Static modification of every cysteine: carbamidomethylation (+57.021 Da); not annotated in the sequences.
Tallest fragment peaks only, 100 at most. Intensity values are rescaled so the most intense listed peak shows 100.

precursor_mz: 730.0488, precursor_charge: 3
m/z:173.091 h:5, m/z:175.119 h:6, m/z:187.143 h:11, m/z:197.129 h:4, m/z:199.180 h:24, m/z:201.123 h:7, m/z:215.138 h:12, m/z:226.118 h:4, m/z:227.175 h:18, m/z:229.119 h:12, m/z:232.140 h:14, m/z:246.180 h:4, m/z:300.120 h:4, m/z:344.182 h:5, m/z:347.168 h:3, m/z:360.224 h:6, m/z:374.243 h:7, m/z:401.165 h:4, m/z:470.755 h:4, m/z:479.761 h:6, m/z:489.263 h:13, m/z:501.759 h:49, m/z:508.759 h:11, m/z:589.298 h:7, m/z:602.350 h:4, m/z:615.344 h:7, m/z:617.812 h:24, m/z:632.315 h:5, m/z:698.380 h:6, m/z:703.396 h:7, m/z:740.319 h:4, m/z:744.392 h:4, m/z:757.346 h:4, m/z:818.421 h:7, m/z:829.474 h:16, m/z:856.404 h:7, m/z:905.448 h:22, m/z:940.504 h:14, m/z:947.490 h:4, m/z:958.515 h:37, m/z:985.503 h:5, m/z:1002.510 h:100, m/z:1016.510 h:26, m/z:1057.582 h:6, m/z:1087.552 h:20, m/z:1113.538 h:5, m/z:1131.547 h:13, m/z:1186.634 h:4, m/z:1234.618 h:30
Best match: TGK(gg)TITLEVEPSDTIENVK
Match confidence: 0.99
Theoretical neutral mass: 2187.1271 Da; Share of listed intensity explained: 62%; Cleavages seen: 12 of 18; Residues the ladder does not order: T1-I5, T6-L7, V18-K19
Fragment ions: 187.143 internal TI-CO | 197.129 internal TI-H2O | 201.123 internal EV-CO | 215.138 internal TI | 229.119 internal EV | 246.180 y2 | 300.120 internal PSD | 344.182 internal TLE | 360.224 y3 | 401.165 internal PSDT | 470.755 b8-H2O++ | 479.761 b8++ | 489.263 y4 | 501.759 y9++ | 602.350 y5 | 615.344 b5 | 698.380 b6-H2O | 703.396 y6 | 818.421 y7 | 829.474 b7 | 905.448 y8 | 940.504 b8-H2O | 958.515 b8 | 1002.510 y9 | 1057.582 b9 | 1113.538 y10-H2O | 1131.547 y10 | 1186.634 b10

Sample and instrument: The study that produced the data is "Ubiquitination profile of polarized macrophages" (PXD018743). Material from Mus musculus was analysed. Experimental condition: material: macrophages; treatment: lipopolysaccharide; extract: K-ε-GG ubiquitin remnant peptide enrichment. The protease used was trypsin. How were the spectra acquired? On Q Exactive, using HCD.